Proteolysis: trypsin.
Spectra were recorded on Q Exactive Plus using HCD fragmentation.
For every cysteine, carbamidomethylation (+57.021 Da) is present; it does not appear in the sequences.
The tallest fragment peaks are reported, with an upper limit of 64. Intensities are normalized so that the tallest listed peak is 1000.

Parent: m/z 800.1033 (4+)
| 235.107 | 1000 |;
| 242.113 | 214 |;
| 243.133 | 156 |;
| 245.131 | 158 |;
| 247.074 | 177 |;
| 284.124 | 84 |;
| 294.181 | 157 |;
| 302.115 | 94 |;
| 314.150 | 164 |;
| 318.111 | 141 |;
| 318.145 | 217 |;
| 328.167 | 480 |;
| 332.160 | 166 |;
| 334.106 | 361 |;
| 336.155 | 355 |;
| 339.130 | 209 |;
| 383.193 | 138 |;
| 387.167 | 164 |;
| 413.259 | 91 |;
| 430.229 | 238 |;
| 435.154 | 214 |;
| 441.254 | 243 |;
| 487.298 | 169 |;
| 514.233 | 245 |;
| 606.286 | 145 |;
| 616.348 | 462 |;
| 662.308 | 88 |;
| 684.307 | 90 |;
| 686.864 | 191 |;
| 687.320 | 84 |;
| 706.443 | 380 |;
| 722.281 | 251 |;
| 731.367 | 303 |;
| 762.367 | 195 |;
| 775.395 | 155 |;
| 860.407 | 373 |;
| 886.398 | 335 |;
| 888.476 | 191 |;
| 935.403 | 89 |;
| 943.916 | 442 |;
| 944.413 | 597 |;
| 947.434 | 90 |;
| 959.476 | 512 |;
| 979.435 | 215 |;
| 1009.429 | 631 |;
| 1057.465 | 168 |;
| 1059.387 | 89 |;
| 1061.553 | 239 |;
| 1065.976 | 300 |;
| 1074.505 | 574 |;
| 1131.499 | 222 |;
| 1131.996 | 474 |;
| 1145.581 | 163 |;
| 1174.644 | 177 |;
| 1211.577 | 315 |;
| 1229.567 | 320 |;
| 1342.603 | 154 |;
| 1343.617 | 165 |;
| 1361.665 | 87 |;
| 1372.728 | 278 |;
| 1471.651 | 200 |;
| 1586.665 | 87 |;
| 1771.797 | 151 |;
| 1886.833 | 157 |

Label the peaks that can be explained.
b(2) (235.107) | int. EL (243.133) | int. MI (245.131) | int. MD (247.074) | int. DAP (284.124) | int. MDA (318.111) | b(3)-H2O (318.145) | int. PVM (328.167) | int. SMD (334.106) | b(3) (336.155) | int. DAPV (383.193) | int. TSMD (435.154) | int. PVMI (441.254) | y(4) (487.298) | y(10)^2 (606.286) | y(5) (616.348) | int. PVMIMN[Deamidated] (687.320) | b(7)-H2O (722.281) | y(6) (731.367) | y(7) (860.407) | y(15)^2 (886.398) | y(16)-NH3^2 (935.403) | y(16)^2 (943.916) | y(16)^2 M+1 (944.413) | y(8) (959.476) | y(17)^2 (1009.429) | y(9)-NH3 (1057.465) | y(18)^2 (1065.976) | y(9) (1074.505) | y(19)^2 (1131.499) | y(19)^2 M+1 (1131.996) | y(10) (1211.577) | y(21)^2 (1229.567) | y(11) (1342.603) | y(11) M+1 (1343.617) | y(12) (1471.651) | y(13) (1586.665) | y(15) (1771.797) | y(16) (1886.833)

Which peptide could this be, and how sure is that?
SFTSMDAPVMIMN[Deamidated]GKDEMHDVEDELAQR, probability 0.99

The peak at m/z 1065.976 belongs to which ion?
m/z 1065.976 represents y(18)^2, namely the last 18 residues (IMNGKDEMHDVEDELAQR), charge 2+.